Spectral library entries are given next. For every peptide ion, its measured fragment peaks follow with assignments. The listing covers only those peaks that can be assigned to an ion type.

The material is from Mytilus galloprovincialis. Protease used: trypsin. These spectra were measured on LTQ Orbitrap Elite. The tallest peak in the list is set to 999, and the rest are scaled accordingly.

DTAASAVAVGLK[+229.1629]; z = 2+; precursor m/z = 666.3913
	143.118 | 279 = internal-AV-CO
	171.113 | 158 = internal-AV
	189.087 | 186 = a2
	199.071 | 612 = b2-H2O
	217.081 | 364 = b2
	228.134 | 121 = internal-AVG
	230.170 | 572 = intact tag
	242.150 | 122 = internal-AVA
	258.144 | 111 = internal-SAV
	270.108 | 676 = b3-H2O
	288.118 | 333 = b3
	329.181 | 134 = internal-ASAV
	359.156 | 182 = b4
	376.275 | 722 = y1
	428.176 | 265 = b5-H2O
	489.358 | 328 = y2
	499.213 | 117 = b6-H2O
	546.381 | 999 = y3
	645.448 | 701 = y4
	716.486 | 856 = y5
	815.552 | 293 = y6
	973.622 | 209 = y8
Confidence in the match: confident, 99%